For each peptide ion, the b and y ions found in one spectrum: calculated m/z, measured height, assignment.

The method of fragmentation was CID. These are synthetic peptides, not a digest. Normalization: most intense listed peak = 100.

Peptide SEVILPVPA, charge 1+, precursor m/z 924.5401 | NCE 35
• 316.1503 (1) <b3>
• 383.2289 (20) <y4>
• 429.2344 (5) <b4>
• 496.3130 (5) <y5>
• 542.3184 (24) <b5>
• 609.3970 (3) <y6>
• 639.3712 (4) <b6>
• 708.4655 (1) <y7>
• 738.4396 (100) <b7>
• 835.4924 (2) <b8>

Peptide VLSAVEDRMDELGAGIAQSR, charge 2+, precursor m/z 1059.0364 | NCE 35
• 461.2467 (4) <y4>
• 470.2973 (1) <b5>
• 574.3307 (2) <y5>
• 631.3522 (6) <y6>
• 702.3893 (95) <y7>
• 708.3454 (1) <b13^2>
• 714.3668 (3) <b7>
• 743.8640 (2) <b14^2>
• 759.4108 (34) <y8>
• 772.3747 (2) <b15^2>
• 824.3914 (2) <y15^2>
• 870.4680 (6) <b8>
• 872.4948 (37) <y9>
• 873.9256 (13) <y16^2>
• 909.4442 (6) <y17^2>
• 928.4645 (1) <b18^2>
• 952.9601 (11) <y18^2>
• 971.9806 (2) <b19^2>
• 1001.5374 (100) <y10>
• 1009.5022 (3) <y19^2>
• 1116.5643 (98) <y11>
• 1245.5780 (21) <b11>
• 1247.6049 (16) <y12>
• 1358.6620 (6) <b12>
• 1403.7059 (4) <y13>
• 1415.6835 (3) <b13>
• 1486.7206 (6) <b14>
• 1543.7421 (3) <b15>
• 1656.8262 (6) <b16>
• 1727.8633 (4) <b17>
• 1855.9219 (1) <b18>
• 1942.9539 (3) <b19>

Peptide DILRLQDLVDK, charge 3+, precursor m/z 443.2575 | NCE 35
• 229.1183 (11) <b2>
• 342.2024 (1) <b3>
• 361.2082 (3) <y3>
• 370.2267 (2) <b6^2>
• 415.7346 (1) <y7^2>
• 427.7402 (1) <b7^2>
• 474.2922 (1) <y4>
• 484.2822 (1) <b8^2>
• 493.7851 (4) <y8^2>
• 550.3271 (100) <y9^2>
• 589.3192 (3) <y5>

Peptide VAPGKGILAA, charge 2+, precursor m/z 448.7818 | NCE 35
• 171.1128 (4) <b2>
• 363.7291 (100) <y8^2>
• 399.2476 (1) <y9^2>
• 404.2580 (5) <b9^2>
• 726.4509 (14) <y8>
• 736.4716 (2) <b8>

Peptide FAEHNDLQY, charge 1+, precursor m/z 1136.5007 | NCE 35
• 485.2143 (6) <b4>
• 599.2573 (11) <b5>
• 652.2937 (1) <y5>
• 714.2842 (21) <b6>
• 789.3526 (21) <y6>
• 827.3682 (55) <b7>
• 918.3952 (9) <y7>
• 955.4268 (100) <b8>
• 989.4323 (2) <y8>

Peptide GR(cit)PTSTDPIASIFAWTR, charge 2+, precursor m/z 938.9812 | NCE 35
• 462.2459 (3) <y3>
• 533.2831 (4) <y4>
• 680.3515 (7) <y5>
• 716.3210 (3) <b7>
• 793.4355 (2) <y6>
• 831.9279 (100) <y15^2>
• 880.4676 (6) <y7>
• 910.4705 (2) <y16^2>
• 926.4578 (1) <b9>
• 951.5047 (5) <y8>
• 997.4949 (1) <b10>
• 1161.6415 (22) <y10>
• 1197.6110 (1) <b12>
• 1276.6685 (8) <y11>
• 1344.6794 (1) <b13>
• 1377.7162 (4) <y12>
• 1415.7166 (1) <b14>
• 1464.7482 (4) <y13>
• 1601.7958 (2) <b15>
• 1662.8486 (7) <y15>

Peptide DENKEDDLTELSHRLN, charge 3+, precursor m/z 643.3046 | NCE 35
• 201.6266 (4) <y3^2>
• 245.0768 (11) <b2>
• 270.1561 (4) <y4^2>
• 313.6721 (7) <y5^2>
• 359.1198 (2) <b3>
• 370.2141 (9) <y6^2>
• 402.2459 (11) <y3>
• 434.7354 (4) <y7^2>
• 480.2013 (4) <b8^2>
• 485.2592 (7) <y8^2>
• 487.2147 (4) <b4>
• 530.7251 (7) <b9^2>
• 539.3049 (37) <y4>
• 541.8013 (15) <y9^2>
• 595.2464 (7) <b10^2>
• 599.3148 (100) <y10^2>
• 616.2573 (13) <b5>
• 626.3369 (72) <y5>
• 651.7885 (2) <b11^2>
• 656.8282 (7) <y11^2>
• 695.3044 (7) <b12^2>
• 721.3495 (46) <y12^2>
• 731.2842 (9) <b6>
• 739.4210 (30) <y6>
• 763.8339 (4) <b13^2>
• 785.3970 (28) <y13^2>
• 841.8845 (11) <b14^2>
• 842.4185 (37) <y14^2>
• 846.3112 (22) <b7>
• 868.4636 (17) <y7>
• 898.4265 (11) <b15^2>
• 959.3953 (11) <b8>
• 969.5112 (7) <y8>
• 1060.4429 (4) <b9>
• 1189.4855 (15) <b10>